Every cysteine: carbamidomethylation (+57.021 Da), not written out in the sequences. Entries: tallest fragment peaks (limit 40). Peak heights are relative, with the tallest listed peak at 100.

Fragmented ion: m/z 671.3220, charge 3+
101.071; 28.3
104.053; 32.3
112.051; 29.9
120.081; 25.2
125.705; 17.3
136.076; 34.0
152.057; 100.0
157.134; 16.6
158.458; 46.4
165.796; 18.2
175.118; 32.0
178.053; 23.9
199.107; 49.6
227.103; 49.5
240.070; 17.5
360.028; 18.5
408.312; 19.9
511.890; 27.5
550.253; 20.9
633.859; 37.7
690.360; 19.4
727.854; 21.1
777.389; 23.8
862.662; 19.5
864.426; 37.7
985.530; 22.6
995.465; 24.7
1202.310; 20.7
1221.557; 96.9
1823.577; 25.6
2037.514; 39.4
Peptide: VATYDLQPEMSSAELTEK - strong, 90%
Chemical formula: C86H138N20O33S
Mass error: -0.7 ppm
Bond coverage: 6 of 17
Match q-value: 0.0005
Protein: 2,3-bisphosphoglycerate-independent phosphoglycerate mutase (gpmI, Q8XDE9)
Order taken from the database: V1-D5, L6-Q7, P8-E9, A13-K18
Fragment matches:
* 1221.56 = y11
* 864.43 = y8
* 136.08 = imm Y
* 104.05 = imm M
* 101.07 = imm Q
* 995.47 = y9
* 777.39 = y7
* 550.25 = b5
* 690.36 = y6

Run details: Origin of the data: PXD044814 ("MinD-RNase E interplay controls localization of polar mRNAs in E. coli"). Source organism: Escherichia coli. Recorded for this sample: strain: chi1488 (minicell-producing); material: minicells (cell poles); extract: anti-GFP pull-down of MS2-GFP-bound RNA, on-bead tryptic digest. Digested with trypsin. Instrument for these spectra: Q Exactive Plus. Fragments with a clear isotope pattern were recalculated as singly charged ions.